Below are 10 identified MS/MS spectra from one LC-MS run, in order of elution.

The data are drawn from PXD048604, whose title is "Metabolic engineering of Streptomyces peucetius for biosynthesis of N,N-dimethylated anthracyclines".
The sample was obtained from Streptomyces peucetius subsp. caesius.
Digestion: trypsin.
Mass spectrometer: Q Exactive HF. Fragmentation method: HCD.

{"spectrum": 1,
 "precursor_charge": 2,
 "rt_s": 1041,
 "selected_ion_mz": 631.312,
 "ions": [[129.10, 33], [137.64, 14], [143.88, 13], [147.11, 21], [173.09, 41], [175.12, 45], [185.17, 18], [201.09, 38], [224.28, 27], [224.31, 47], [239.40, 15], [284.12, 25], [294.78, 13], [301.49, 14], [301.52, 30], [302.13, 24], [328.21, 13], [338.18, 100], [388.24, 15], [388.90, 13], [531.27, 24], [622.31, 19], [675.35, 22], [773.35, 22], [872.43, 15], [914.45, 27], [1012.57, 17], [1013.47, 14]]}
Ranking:
- AETAVDSAEGRR, 90%
Matched peaks:
173.09: a_2
175.12: y_1
201.09: b_2
284.12: b_3-H2O
302.13: b_3
338.18: y_6(2+)
388.24: y_3
531.27: y_10(2+)
622.31: prec-H2O(2+)
675.35: y_6

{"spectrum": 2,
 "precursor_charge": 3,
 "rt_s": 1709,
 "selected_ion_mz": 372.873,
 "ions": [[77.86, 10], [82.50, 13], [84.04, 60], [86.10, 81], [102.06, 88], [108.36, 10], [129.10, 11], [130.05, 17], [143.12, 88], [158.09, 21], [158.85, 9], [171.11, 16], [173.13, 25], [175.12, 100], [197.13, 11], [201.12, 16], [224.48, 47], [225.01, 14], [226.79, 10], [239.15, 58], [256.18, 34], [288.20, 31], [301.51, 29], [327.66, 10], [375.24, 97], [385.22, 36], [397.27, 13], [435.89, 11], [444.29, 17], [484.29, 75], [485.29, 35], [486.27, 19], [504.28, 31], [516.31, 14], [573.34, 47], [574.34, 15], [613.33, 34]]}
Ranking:
- VRLDEESLR, 99%
Matched peaks:
84.04: imm(E-H2O)
86.10: imm(L/I)
102.06: imm(E)
158.09: y_1-NH3
173.13: internal SL-CO
175.12: y_1
201.12: internal SL
239.15: b_2-NH3
256.18: b_2
288.20: y_2
375.24: y_3
385.22: internal RLD
484.29: b_4
486.27: y_4-H2O
504.28: y_4
613.33: b_5

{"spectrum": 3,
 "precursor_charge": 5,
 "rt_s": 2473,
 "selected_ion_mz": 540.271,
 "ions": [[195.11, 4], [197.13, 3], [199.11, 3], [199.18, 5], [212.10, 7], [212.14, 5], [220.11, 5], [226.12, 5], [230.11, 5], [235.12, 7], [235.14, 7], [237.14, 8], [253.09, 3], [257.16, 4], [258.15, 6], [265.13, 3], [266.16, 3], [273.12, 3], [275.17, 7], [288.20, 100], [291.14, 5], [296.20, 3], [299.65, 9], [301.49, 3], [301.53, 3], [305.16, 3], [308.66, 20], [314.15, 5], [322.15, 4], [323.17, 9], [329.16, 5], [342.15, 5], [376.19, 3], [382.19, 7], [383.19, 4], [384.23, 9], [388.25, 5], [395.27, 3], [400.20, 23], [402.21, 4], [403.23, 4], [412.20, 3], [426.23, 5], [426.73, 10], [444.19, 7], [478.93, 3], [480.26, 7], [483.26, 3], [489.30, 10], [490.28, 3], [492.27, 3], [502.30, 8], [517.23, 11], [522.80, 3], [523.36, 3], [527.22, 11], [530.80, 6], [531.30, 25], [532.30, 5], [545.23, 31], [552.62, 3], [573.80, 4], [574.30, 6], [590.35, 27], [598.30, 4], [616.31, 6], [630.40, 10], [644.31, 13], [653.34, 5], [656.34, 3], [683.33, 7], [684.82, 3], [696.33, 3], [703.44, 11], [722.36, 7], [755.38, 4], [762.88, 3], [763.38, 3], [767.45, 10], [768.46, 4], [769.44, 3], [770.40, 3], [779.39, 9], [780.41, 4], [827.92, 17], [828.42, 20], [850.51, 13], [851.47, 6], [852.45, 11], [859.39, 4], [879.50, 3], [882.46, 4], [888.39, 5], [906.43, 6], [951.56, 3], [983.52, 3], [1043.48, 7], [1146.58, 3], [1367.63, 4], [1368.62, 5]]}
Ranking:
- DGRDTVYVHPPQWYTDHKVDLR, 99%
Matched peaks:
273.12: b_5(2+)
288.20: y_2
323.17: internal PPQ
329.16: b_3
384.23: y_6(2+)
400.20: internal YVH
403.23: y_3
412.20: internal PQW
444.19: b_4
480.26: internal DHKV
483.26: y_8-H2O(2+)
492.27: y_8(2+)
502.30: y_4
517.23: a_5
527.22: b_5-H2O
545.23: b_5
573.80: y_9(2+)
630.40: y_5
644.31: b_6
683.33: b_12(2+)
722.36: y_11-NH3(2+)
767.45: y_6
770.40: y_12-H2O(2+)
779.39: y_12(2+)
827.92: y_13(2+)
828.42: y_13(2+) iso1
882.46: y_7
906.43: b_8
983.52: y_8
1043.48: b_9
1146.58: y_9

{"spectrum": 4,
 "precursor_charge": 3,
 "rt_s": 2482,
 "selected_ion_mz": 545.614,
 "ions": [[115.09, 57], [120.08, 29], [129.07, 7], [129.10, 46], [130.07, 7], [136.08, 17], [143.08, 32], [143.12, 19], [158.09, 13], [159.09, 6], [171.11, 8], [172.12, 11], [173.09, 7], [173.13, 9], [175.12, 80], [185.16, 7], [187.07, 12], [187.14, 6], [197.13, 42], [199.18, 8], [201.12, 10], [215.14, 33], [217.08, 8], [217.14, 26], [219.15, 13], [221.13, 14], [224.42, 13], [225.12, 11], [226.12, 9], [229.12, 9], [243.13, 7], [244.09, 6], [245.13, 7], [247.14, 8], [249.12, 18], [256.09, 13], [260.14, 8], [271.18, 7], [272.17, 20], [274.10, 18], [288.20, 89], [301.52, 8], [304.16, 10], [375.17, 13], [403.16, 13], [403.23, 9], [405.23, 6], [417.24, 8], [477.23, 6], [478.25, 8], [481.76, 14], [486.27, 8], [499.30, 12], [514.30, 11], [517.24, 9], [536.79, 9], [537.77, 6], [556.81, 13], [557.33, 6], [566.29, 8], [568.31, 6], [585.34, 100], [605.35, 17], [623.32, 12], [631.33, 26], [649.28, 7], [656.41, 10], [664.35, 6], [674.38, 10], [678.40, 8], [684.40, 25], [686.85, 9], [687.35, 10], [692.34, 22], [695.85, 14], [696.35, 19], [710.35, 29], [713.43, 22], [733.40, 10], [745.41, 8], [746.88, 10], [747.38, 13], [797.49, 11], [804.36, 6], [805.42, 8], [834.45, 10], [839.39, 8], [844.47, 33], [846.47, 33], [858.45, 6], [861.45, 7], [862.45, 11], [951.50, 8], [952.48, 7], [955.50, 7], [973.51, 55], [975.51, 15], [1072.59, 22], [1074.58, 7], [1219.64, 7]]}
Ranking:
- AAGDTFVEMKPAELR, 99%
Matched peaks:
115.09: a_2
120.08: imm(F)
143.08: b_2
158.09: y_1-NH3
175.12: y_1
244.09: internal AGD
256.09: internal GDT-H2O
271.18: y_2-NH3
274.10: internal GDT
288.20: y_2
477.23: internal TFVE
478.25: y_8-H2O(2+)
517.24: b_10-NH3(2+)
536.79: y_9(2+)
568.31: y_5-NH3
585.34: y_5
713.43: y_6
746.88: y_13(2+)
747.38: y_13(2+) iso1
844.47: y_7
955.50: y_8-H2O
973.51: y_8
1072.59: y_9
1219.64: y_10

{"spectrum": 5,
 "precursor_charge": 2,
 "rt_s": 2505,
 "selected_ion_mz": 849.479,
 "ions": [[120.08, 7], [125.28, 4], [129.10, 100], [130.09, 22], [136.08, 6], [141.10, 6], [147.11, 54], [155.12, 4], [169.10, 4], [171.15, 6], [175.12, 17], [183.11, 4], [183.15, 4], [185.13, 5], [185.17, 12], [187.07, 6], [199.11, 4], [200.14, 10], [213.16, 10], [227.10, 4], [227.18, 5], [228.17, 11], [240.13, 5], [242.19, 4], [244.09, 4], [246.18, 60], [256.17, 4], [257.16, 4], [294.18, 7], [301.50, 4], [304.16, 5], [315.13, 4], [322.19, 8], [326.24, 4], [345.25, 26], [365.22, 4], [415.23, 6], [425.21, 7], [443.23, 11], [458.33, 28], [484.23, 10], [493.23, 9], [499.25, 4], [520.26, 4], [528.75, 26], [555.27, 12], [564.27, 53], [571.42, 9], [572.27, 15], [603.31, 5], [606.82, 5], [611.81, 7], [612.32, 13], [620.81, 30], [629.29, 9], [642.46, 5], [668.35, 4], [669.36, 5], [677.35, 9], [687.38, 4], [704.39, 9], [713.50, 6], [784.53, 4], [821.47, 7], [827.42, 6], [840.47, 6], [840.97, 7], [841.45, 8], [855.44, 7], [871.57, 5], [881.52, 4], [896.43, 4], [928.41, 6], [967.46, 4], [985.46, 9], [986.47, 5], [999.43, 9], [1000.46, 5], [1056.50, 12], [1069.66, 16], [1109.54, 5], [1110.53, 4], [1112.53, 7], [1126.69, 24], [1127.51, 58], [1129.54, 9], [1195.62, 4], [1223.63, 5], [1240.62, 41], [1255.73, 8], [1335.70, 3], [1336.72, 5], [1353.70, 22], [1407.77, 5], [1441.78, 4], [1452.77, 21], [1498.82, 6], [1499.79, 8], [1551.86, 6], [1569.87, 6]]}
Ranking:
- KAGGEEGPTSAAAILVVK, 99%
Matched peaks:
129.10: y_1-H2O
130.09: y_1-NH3
147.11: y_1
183.11: b_2-NH3
185.13: internal AI
185.17: internal LV-CO
187.07: internal GE
199.11: internal PT
200.14: b_2
213.16: internal LV
227.18: internal IL
228.17: y_2-H2O
240.13: b_3-NH3
244.09: internal GGE
246.18: y_2
256.17: internal AAI
257.16: b_3
315.13: internal AGGE
326.24: internal ILV
345.25: y_3
415.23: a_5
425.21: b_5-H2O
443.23: b_5
458.33: y_4
484.23: b_11-H2O(2+)
493.23: b_11(2+)
499.25: internal PTSAAA
528.75: b_12(2+)
555.27: b_13-H2O(2+)
564.27: b_13(2+)
571.42: y_5
572.27: b_6
611.81: b_14-H2O(2+)
620.81: b_14(2+)
629.29: b_7
642.46: y_6
668.35: b_15-H2O(2+)
677.35: b_15(2+)
713.50: y_7
784.53: y_8
840.47: prec-H2O(2+)
840.97: prec-NH3(2+)
871.57: y_9
967.46: b_11-H2O
985.46: b_11
1056.50: b_12
1069.66: y_11
1109.54: b_13-H2O
1126.69: y_12
1240.62: b_14
1255.73: y_13
1335.70: b_15-H2O
1353.70: b_15
1441.78: y_15
1452.77: b_16
1498.82: y_16
1551.86: b_17
1569.87: y_17

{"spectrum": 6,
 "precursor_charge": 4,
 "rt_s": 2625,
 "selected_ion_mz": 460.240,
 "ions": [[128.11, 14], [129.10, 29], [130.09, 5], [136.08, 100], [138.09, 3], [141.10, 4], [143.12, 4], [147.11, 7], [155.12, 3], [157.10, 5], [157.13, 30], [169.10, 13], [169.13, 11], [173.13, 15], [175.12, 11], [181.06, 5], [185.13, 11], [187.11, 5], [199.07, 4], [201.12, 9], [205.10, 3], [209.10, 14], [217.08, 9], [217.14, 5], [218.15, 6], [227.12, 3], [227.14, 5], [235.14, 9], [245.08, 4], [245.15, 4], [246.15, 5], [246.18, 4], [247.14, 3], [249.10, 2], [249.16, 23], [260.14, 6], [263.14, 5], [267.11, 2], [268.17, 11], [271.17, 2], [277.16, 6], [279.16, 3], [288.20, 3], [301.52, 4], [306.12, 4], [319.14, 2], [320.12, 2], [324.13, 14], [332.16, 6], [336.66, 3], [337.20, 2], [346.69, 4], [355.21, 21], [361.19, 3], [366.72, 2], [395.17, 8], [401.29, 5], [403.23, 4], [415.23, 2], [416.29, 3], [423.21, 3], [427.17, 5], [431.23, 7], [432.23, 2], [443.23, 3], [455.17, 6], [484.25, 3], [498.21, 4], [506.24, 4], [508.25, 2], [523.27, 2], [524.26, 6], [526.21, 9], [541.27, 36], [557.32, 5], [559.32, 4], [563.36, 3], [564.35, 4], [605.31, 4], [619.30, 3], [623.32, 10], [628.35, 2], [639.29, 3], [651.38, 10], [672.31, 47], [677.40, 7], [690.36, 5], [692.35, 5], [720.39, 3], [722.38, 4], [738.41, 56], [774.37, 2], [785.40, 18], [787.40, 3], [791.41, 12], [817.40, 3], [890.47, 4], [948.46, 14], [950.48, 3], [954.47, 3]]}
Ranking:
- VTMKYPAVYLMGEHAK, 99%
Species: Streptomyces peucetius
Matched peaks:
129.10: y_1-H2O
130.09: y_1-NH3
136.08: imm(Y)
147.11: y_1
173.13: a_2
201.12: b_2
218.15: y_2
268.17: internal PAV
306.12: internal GEH-H2O
324.13: internal GEH
332.16: b_3
336.66: y_6(2+)
355.21: y_3
361.19: internal TMK
395.17: internal GEHA
431.23: internal YPAV
443.23: b_4-NH3
455.17: internal MGEH
484.25: y_4
523.27: y_5-H2O
524.26: internal TMKY
541.27: y_5
605.31: b_5-H2O
623.32: b_5
672.31: y_6
785.40: y_7
791.41: b_7
948.46: y_8

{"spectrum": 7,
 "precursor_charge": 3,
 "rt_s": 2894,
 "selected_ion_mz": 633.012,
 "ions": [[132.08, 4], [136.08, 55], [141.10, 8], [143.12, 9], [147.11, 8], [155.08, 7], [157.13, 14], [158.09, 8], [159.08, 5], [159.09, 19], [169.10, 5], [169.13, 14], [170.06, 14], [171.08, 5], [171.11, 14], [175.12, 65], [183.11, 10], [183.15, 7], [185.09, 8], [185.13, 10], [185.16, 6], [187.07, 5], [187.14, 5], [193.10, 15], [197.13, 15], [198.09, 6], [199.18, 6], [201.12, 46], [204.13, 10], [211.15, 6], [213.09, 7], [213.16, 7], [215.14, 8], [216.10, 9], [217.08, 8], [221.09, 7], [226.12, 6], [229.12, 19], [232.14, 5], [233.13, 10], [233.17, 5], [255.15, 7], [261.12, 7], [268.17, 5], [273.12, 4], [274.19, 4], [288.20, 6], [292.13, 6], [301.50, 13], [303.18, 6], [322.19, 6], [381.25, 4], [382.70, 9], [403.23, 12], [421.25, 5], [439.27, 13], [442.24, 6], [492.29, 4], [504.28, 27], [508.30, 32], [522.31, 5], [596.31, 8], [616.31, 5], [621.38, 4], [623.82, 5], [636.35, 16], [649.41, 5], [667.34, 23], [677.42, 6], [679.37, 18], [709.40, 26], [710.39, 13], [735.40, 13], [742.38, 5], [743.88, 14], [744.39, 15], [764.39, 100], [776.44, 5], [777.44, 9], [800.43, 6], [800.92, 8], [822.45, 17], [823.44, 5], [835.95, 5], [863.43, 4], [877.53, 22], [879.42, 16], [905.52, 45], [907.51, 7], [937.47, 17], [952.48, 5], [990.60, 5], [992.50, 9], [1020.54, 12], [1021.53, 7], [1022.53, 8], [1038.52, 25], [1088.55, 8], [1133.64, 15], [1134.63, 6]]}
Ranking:
- LDGRPIGPVIDPYTIDR, 99%
Matched peaks:
136.08: imm(Y)
158.09: y_1-NH3
175.12: y_1
201.12: a_2
229.12: b_2
268.17: internal PIG
273.12: y_2-NH3
382.70: y_6(2+)
403.23: y_3
442.24: b_4
504.28: y_4
667.34: y_5
709.40: b_7
764.39: y_6
877.53: a_9
879.42: y_7
905.52: b_9
992.50: y_8

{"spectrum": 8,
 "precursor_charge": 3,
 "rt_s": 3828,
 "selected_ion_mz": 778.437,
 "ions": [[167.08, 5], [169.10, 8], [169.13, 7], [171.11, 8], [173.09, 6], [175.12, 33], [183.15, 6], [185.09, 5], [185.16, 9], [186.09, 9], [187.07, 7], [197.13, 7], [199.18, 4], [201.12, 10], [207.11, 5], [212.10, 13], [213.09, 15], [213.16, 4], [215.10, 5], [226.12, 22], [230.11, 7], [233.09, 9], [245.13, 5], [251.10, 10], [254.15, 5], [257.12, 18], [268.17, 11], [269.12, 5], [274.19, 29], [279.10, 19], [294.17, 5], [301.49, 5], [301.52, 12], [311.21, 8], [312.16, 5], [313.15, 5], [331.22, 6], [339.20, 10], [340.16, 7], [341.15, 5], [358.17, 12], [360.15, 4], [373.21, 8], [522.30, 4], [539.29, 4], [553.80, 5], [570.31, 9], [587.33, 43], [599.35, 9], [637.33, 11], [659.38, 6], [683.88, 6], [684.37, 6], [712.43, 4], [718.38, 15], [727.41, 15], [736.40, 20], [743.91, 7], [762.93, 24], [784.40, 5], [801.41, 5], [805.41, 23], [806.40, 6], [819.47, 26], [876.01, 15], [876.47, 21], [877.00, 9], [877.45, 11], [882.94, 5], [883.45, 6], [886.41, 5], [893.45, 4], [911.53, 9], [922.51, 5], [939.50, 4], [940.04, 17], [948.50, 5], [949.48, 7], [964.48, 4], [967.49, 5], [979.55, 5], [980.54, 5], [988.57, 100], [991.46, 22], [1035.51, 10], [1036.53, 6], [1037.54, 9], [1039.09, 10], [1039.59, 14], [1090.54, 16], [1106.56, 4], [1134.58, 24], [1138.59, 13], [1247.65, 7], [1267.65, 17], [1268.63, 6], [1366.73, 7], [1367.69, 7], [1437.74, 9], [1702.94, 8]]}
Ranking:
- AGQTPGALLASGLAAVAERPVEVR, 90%
Species: Streptomyces peucetius
Matched peaks:
175.12: y_1
226.12: internal PGA
257.12: b_3
274.19: y_2
339.20: internal PGAL
340.16: b_4-H2O
341.15: b_4-NH3
358.17: b_4
599.35: y_5
727.41: y_14(2+)
762.93: y_15(2+)
819.47: y_16(2+)
876.01: y_17(2+)
911.53: y_18(2+)
940.04: y_19(2+)
979.55: y_20-H2O(2+)
988.57: y_20(2+)
1039.09: y_21(2+)
1039.59: y_21(2+) iso1

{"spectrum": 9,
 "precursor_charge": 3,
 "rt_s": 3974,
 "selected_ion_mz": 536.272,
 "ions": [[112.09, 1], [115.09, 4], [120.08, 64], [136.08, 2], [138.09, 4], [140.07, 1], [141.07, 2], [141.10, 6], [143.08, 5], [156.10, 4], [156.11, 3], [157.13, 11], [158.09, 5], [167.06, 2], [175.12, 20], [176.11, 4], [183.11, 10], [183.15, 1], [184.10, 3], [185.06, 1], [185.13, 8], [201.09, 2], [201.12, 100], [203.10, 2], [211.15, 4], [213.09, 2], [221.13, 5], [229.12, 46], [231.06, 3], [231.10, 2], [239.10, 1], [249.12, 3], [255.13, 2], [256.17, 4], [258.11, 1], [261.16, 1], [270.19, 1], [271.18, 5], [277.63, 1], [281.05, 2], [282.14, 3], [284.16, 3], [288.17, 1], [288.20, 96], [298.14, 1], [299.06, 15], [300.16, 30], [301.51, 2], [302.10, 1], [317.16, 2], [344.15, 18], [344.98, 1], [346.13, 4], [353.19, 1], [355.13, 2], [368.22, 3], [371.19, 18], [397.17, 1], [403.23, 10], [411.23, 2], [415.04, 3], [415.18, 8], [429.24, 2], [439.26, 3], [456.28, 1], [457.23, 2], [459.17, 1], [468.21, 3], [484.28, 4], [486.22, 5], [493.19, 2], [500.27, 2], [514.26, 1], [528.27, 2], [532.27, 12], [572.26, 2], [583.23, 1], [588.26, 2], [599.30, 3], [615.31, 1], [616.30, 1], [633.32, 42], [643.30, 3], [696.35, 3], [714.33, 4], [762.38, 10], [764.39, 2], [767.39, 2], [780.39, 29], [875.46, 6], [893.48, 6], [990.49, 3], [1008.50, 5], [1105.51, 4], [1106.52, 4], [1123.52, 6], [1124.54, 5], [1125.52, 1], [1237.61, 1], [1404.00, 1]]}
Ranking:
- DLAALDDLFTEDIR, 99%
Matched peaks:
112.09: imm(R-NH3)
115.09: internal AA-CO
120.08: imm(F)
143.08: internal AA
157.13: internal LA-CO
158.09: y_1-NH3
175.12: y_1
185.13: internal LA
201.12: a_2
203.10: internal TE-CO
213.09: internal TE-H2O
221.13: internal FT-CO
229.12: b_2
231.06: internal DD
231.10: internal TE
249.12: internal FT
256.17: internal LAA
261.16: internal LF
270.19: y_2-H2O
271.18: y_2-NH3
282.14: b_3-H2O
288.20: y_2
300.16: b_3
317.16: y_5(2+)
344.15: internal LDD
346.13: internal TED
353.19: b_4-H2O
371.19: b_4
403.23: y_3
415.18: internal ALDD
456.28: a_5
457.23: internal LDDL
484.28: b_5
493.19: internal FTED
514.26: y_4-H2O
532.27: y_4
599.30: b_6
615.31: y_5-H2O
616.30: y_5-NH3
633.32: y_5
714.33: b_7
762.38: y_6-H2O
780.39: y_6
875.46: y_7-H2O
893.48: y_7
990.49: y_8-H2O
1008.50: y_8
1105.51: y_9-H2O
1106.52: y_9-H2O iso1
1123.52: y_9

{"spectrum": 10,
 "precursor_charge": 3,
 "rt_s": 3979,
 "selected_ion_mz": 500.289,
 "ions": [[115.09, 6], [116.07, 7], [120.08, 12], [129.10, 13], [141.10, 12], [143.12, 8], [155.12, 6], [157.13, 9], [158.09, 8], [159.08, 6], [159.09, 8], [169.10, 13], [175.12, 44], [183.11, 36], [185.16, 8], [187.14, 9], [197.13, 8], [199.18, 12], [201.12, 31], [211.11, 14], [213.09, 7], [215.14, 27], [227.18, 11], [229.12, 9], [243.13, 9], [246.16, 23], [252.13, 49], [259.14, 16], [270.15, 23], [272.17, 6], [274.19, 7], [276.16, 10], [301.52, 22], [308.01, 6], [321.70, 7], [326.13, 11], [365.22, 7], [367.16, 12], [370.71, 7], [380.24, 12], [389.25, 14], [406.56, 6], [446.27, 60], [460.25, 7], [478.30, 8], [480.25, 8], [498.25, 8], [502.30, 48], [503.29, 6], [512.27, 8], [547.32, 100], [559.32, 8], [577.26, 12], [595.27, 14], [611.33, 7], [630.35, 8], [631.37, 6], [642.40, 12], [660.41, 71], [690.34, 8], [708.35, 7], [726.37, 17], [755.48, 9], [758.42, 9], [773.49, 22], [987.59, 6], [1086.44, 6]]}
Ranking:
- EVDPATLLLTGLTR, 99%
Species: Streptomyces peucetius
Matched peaks:
141.10: internal PA-CO
158.09: y_1-NH3
159.08: internal TG
169.10: internal PA
175.12: y_1
187.14: internal TL-CO
197.13: internal TL-H2O
199.18: internal LL-CO
201.12: a_2
211.11: b_2-H2O
213.09: internal DP
215.14: internal TL
227.18: internal LL
229.12: b_2
252.13: internal PAT-H2O
259.14: y_2-NH3
270.15: internal PAT
276.16: y_2
321.70: y_6-H2O(2+)
326.13: b_3-H2O
389.25: y_3
446.27: y_4
547.32: y_5
595.27: b_6-H2O
642.40: y_6-H2O
660.41: y_6
726.37: b_7
755.48: y_7-H2O
773.49: y_7